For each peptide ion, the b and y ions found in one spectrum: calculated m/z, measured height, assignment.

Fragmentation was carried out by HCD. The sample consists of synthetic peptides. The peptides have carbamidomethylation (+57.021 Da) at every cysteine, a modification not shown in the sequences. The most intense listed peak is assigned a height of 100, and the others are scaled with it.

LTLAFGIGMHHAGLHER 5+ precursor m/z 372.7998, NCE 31
175.1190 40 y1+
215.1390 49 b2+
221.1139 26 y3++
273.8122 2 y7+++
277.6559 1 y4++
304.1616 28 y2+
306.1666 5 y5++
319.4985 30 y8+++
328.2231 12 b3+
341.6852 10 y6++
363.1786 10 y9+++
382.1858 32 y10+++
399.2602 18 b4+
410.2146 68 y7++
419.8805 2 y11+++
441.2205 40 y3+
478.7441 47 y8++
554.3045 10 y4+
572.7751 56 y10++
611.3260 60 y5+
629.3171 2 y11++
657.8278 14 y12++
682.3631 100 y6+
819.4220 66 y7+
956.4809 7 y8+

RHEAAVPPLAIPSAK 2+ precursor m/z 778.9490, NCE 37
147.1128 17 y1+
218.1499 23 y2+
305.1819 19 y3+
381.2063 33 b7++
402.2347 100 y4+
429.7327 13 b8++
486.2747 7 b9++
515.3188 6 y5+
521.7933 4 b10++
565.2841 13 b5+
586.3559 2 y6+
664.3525 74 b6+
761.4053 4 b7+
893.5455 9 y9+
971.5421 8 b9+
1042.5792 55 b10+
1155.6633 34 b11+

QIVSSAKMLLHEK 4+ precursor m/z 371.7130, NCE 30
147.1128 45 y1+
207.1108 16 y3++
242.1499 9 b2+
263.6528 2 y4++
276.1554 30 y2+
320.1949 2 y5++
323.8565 2 y8+++
352.8672 17 y9+++
381.8779 25 y10+++
385.7151 9 y6++
413.2143 79 y3+
446.5797 6 b12+++
449.7626 27 y7++
485.2811 30 y8++
526.2984 46 y4+
528.7972 40 y9++
572.3132 100 y10++
621.8474 6 y11++
639.3824 47 y5+
770.4229 74 y6+
898.5179 14 y7+
969.5550 7 y8+